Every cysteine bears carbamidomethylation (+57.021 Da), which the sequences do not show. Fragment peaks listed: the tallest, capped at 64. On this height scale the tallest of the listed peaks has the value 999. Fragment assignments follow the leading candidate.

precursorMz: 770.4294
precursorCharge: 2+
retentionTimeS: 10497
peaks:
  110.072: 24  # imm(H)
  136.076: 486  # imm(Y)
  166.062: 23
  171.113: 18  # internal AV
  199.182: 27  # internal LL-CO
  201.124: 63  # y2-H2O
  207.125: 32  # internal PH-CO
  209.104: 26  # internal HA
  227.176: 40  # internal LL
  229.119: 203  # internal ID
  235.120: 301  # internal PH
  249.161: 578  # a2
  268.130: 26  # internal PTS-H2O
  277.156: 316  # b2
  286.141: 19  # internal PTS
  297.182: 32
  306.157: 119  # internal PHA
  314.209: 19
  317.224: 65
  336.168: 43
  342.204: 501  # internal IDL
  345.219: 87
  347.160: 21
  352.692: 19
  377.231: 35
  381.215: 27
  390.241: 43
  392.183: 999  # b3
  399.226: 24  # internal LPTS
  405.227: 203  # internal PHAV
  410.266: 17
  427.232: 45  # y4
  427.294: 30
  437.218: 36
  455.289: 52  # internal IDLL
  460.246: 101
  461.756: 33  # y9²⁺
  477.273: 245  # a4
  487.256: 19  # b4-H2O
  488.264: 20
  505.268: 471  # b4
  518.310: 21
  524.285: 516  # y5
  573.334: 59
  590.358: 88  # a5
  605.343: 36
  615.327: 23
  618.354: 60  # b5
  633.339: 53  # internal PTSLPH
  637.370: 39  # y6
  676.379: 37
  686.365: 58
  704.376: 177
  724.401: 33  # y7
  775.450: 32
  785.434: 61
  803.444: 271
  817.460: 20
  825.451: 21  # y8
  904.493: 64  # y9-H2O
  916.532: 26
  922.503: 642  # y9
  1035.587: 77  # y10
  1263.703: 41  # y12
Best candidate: YIDLLPTSLPHAVT - medium, 70%; or YIDLIPTSLPHAVT - very low, 30%
Leucine and isoleucine cannot be told apart here.
Observed mass: 1538.844 Da

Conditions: The sample material stems from Homo sapiens. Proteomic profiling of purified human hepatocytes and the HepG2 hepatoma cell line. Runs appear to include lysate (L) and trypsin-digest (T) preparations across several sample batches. Conditions of this sample: method: Q Exactive, LC-MS/MS. The fragments were produced by HCD.